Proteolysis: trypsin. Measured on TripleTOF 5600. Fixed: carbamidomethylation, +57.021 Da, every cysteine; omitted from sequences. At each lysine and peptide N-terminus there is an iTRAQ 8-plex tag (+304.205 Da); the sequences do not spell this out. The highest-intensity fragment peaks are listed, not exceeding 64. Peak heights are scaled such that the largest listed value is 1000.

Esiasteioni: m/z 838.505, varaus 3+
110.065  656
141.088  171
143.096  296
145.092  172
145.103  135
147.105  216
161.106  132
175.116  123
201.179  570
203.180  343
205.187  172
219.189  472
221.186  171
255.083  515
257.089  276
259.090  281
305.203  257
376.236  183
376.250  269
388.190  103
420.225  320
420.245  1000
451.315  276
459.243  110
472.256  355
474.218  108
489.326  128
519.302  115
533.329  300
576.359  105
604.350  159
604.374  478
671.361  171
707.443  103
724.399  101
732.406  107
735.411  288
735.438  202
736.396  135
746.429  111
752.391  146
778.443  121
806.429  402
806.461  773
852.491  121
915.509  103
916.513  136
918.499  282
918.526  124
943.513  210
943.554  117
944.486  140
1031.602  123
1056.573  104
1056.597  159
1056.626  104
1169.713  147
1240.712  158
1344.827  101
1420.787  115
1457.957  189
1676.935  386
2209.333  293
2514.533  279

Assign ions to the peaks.
420.245: b1
451.315: y1
472.256: b6++
533.329: b2
576.359: a3
604.350: b3
735.411: b4
806.429: b5
915.509: a6
943.513: b6
1056.573: b7
1240.712: b9
1344.827: y6

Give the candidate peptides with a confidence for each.
DIAMAHILAFENKK - very strong

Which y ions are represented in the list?
y1 and y6.

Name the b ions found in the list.
b1, b2, b3, b4, b5, b6, b7 and b9.